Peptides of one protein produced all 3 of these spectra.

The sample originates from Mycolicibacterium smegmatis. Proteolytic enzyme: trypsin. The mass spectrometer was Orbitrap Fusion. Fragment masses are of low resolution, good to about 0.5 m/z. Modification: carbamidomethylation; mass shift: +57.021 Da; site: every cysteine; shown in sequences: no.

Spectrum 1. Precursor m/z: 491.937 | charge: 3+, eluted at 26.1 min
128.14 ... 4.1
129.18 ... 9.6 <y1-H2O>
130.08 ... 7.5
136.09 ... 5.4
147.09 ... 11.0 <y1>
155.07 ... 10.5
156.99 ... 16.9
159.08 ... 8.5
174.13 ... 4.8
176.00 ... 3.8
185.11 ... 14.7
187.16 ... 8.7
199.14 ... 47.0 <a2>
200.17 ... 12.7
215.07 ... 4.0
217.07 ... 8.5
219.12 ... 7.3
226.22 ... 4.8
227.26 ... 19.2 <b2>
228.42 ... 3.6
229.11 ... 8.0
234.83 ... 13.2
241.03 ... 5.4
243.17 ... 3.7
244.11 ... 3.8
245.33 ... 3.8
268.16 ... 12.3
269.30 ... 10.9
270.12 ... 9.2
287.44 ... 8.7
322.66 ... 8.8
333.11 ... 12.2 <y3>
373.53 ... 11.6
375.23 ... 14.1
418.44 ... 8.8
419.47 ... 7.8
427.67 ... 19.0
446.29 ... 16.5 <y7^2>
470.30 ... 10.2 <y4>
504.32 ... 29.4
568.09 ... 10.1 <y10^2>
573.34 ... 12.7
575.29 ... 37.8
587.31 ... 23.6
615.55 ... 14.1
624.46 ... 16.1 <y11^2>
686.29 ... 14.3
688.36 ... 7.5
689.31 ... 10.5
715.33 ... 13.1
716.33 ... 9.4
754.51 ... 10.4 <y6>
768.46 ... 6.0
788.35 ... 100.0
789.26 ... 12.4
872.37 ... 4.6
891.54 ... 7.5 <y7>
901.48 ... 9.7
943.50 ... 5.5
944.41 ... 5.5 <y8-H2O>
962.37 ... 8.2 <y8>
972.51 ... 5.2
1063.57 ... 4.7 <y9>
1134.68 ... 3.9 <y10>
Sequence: LIIATAHFHHGEK (confidence 0.99)

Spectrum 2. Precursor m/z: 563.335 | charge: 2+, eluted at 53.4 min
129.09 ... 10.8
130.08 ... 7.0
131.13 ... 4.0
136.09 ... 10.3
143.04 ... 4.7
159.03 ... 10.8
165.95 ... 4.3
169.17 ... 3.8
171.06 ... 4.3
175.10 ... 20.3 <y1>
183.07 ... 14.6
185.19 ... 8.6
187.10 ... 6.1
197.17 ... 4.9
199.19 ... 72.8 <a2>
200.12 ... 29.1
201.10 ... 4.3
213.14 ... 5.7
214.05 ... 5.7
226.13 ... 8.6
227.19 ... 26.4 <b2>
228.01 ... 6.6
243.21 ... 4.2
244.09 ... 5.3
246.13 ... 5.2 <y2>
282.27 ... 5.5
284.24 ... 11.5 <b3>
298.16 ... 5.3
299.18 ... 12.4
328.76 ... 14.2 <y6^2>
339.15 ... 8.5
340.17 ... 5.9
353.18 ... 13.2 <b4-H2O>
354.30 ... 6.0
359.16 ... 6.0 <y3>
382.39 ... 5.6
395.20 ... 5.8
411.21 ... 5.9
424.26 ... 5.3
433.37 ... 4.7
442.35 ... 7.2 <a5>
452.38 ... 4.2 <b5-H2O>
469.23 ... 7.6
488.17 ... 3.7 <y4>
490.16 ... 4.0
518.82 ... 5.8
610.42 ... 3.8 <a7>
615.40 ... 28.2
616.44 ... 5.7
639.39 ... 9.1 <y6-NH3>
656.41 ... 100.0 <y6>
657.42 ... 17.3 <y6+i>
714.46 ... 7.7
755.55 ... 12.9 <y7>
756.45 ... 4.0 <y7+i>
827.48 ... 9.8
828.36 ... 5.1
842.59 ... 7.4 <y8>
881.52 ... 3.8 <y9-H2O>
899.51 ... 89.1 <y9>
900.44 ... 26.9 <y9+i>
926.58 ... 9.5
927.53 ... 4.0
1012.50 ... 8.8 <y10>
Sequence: LLGSVPAEIAR (confidence 0.99)

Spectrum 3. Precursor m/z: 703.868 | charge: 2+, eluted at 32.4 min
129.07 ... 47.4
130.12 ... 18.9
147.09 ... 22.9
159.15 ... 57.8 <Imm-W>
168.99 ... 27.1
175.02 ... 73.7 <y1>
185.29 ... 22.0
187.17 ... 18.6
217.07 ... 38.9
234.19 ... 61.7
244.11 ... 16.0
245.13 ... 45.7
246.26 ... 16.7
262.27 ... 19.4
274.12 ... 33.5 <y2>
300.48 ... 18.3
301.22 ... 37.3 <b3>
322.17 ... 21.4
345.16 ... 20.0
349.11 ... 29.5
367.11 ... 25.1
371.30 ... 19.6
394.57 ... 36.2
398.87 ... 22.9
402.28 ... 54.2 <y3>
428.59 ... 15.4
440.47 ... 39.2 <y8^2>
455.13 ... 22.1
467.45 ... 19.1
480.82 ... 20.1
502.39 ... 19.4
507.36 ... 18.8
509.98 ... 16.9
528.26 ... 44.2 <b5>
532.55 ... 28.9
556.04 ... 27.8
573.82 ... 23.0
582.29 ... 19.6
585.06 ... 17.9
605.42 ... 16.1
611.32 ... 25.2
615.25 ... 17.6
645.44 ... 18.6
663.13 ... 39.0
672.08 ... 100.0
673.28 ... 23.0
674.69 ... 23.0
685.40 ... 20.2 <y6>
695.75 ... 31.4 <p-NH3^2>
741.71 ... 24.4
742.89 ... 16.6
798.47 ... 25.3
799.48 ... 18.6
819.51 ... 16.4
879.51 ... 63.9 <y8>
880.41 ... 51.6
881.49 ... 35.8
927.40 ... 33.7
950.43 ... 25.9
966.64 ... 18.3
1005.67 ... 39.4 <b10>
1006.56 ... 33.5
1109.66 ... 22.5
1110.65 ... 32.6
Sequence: GGWARPPAPDQVR (confidence 0.99)

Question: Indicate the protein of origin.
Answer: Universal stress protein family protein, putative (MSMEG_3308, A0QXH9).

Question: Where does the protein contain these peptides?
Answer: LIIATAHFHHGEK (35-47), GGWARPPAPDQVR (48-60), LLGSVPAEIAR (139-149).

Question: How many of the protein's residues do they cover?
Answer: 37/162 residues (23%).